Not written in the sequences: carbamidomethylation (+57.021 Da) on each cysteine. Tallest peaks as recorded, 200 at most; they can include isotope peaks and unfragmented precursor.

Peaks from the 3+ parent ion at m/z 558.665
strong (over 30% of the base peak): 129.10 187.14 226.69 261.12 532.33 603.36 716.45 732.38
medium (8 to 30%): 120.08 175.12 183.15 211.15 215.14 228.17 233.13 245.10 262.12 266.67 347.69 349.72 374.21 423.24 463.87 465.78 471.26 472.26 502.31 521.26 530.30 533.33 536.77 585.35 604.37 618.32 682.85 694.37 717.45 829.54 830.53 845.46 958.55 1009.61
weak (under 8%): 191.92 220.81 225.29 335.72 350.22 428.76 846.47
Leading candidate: VKPYLPM[+15.9949]IIAPLFR
Reliability: very strong
Alternatives: none
Modified residues: oxidation on M7 | Molecular formula: C82H132N18O17S | Calculated monoisotopic mass: 1672.9739 Da | Intensity explained: 44% | Backbone bonds with an ion: 7 of 13 | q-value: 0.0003 | From protein: Small subunit processome component 20 homolog (UTP20, O75691) | Protein's organism: Homo sapiens | Neutral mass: 1672.973 Da | Residues the ladder does not order: V1-K2, P3-P6, P11-F13
Matched peaks:
Imm-F: 120.08
y1: 175.12
b2-NH3: 211.15
b2: 228.17
y4^2: 266.67
b6^2: 349.72
b6^2 13C: 350.22
internal PYL: 374.21
b7^2: 423.24
b4-NH3: 471.26
internal KPYL: 502.31
y4: 532.33
y4 13C: 533.33
y10-NH3^2: 585.35
y5: 603.36
y5 13C: 604.37
y6: 716.45
y6 13C: 717.45
y7: 829.54
b7: 845.46
b8: 958.55

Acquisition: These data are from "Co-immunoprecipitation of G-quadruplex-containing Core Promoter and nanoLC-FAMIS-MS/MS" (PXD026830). The sample under study is from Homo sapiens. Sample details: strain: HEK293T; material: nuclear extract; extract: pull-down with biotinylated G4-containing core promoter DNA; treatment: TMPyP4; dose: 20 µM. The peptides result from digestion with trypsin. Recorded with HCD fragmentation (instrument: Orbitrap Exploris 480).